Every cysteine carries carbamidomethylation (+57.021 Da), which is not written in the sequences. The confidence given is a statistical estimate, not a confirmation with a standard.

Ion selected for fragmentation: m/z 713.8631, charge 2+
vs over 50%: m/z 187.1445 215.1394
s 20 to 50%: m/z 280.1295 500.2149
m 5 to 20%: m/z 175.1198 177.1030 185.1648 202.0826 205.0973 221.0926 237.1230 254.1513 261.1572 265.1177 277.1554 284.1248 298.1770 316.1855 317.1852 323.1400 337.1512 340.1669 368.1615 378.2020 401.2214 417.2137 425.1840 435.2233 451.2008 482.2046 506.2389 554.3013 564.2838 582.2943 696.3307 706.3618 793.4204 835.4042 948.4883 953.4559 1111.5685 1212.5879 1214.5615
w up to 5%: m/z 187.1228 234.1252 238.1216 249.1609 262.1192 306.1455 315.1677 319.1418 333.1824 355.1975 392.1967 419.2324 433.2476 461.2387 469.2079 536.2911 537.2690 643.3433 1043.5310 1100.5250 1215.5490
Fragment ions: 187.1445 a2, 215.1394 b2, 261.1572 y2, 298.1770 b3-18, 315.1677 int. SIN, 316.1855 b3, 378.2020 int. ITY, 392.1967 y3, 461.2387 b4-18, 506.2389 y4, 706.3618 y6, 835.4042 y7, 948.4883 y8, 1212.5879 y10
Putative peptide: TITYIESINMNK
Reliability: good
Monoisotopic mass: 1425.7174 Da | Precursor error: -4.0 ppm | Matched intensity: 41% | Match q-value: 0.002

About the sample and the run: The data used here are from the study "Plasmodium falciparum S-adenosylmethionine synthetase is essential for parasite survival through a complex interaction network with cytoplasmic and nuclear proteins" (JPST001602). Recorded for this sample: organism: Plasmodium falciparum; strain: NF54; extract: streptavidin pull-down of biotinylated proteins; method: nanoLC-MS/MS Orbitrap Exploris 480 DDA positive mode. Digestion of the proteins employed trypsin. Fragmented by HCD.